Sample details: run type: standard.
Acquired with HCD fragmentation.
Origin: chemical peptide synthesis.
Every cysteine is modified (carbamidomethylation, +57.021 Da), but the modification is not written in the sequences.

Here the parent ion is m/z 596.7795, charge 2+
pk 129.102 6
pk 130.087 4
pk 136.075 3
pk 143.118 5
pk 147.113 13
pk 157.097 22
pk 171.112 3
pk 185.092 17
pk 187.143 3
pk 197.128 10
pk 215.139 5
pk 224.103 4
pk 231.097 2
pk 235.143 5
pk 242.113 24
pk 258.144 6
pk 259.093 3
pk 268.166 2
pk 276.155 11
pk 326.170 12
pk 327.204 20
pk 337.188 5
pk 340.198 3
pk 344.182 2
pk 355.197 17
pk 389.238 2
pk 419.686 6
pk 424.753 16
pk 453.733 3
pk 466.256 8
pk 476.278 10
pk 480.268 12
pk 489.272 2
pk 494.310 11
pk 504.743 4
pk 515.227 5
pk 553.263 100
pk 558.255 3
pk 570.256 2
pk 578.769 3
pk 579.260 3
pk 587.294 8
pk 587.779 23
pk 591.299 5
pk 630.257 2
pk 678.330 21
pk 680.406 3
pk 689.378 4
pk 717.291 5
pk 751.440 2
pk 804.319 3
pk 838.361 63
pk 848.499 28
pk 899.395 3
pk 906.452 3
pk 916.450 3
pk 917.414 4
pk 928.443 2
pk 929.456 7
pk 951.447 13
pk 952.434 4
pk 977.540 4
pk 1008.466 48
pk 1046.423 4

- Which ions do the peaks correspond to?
    129.10 y1-H2O
  130.09 y1-NH3
  143.12 GL-CO internal
  147.11 y1
  157.10 a2
  171.11 GL internal
  185.09 b2
  224.10 b3-H2O
  242.11 b3
  258.14 y2-H2O
  268.17 PGL internal
  276.16 y2
  327.20 a4
  337.19 b4-H2O
  355.20 b4
  389.24 y3
  419.69 y7(2+)
  515.23 b5
  553.26 y10(2+)
  587.78 parent-H2O(2+)
  591.30 y5
  630.26 PGLCSD internal
  678.33 y6
  717.29 b7
  804.32 b8
  838.36 y7
  899.40 b9-H2O
  951.45 y8
  1008.47 y9

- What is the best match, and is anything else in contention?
  1) SPGLCSDSLEK	99%
Probable second peptide in the scan: LTEPASVPIHK, charge 2, m/z 596.34; its peaks: b2 215.14, b3 344.18, y4 494.31, y6 680.41, y8 848.50, y9 977.54